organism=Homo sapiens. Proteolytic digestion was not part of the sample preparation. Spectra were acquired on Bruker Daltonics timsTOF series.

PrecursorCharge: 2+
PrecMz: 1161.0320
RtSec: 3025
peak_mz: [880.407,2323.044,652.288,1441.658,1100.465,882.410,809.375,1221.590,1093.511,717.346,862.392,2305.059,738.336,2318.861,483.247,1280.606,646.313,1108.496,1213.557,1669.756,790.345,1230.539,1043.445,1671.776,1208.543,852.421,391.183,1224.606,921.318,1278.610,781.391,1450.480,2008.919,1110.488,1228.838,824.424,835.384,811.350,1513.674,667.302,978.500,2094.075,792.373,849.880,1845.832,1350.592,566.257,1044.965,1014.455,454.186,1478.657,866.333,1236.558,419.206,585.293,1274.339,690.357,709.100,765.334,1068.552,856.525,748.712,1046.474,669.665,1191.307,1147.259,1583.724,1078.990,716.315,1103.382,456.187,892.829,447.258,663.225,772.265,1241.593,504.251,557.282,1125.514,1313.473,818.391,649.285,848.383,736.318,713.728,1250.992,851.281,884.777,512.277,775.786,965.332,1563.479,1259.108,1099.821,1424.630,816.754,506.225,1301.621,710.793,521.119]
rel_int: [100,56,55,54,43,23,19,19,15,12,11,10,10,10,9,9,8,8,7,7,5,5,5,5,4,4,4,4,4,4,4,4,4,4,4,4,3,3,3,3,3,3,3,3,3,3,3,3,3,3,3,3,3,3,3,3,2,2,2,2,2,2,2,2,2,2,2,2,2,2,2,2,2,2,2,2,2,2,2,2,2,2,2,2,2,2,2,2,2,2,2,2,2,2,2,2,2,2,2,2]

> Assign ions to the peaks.
454.186	y4
652.288	y6 +PT
1043.445	y9 +YPM
1100.465	y10 +G
1213.557	y11 +I
1583.724	y15
566.257	b5
667.302	b6 +T
738.336	b7 +A
809.375	b8 +A
880.407	b9 +A
1108.496	b11 +PM
1221.590	b12 +I
1278.610	b13 +G
1441.658	b14 +Y
1669.756	b16 +PM
765.334	y7-H2O
1424.630	y13-NH3
649.285	b6-H2O
862.392	b9-H2O
781.391	a8
852.421	a9
483.247	internal PATAAA
506.225	internal PTGYS

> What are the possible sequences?
YAYPATAAAPMIGYPMPTGYSQ [confident]

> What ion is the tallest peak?
m/z 880.407 corresponds to b9, i.e. the first 9 residues (YAYPATAAA), charge 1+.

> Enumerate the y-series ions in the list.
y4, y6, y9, y10, y11 and y15.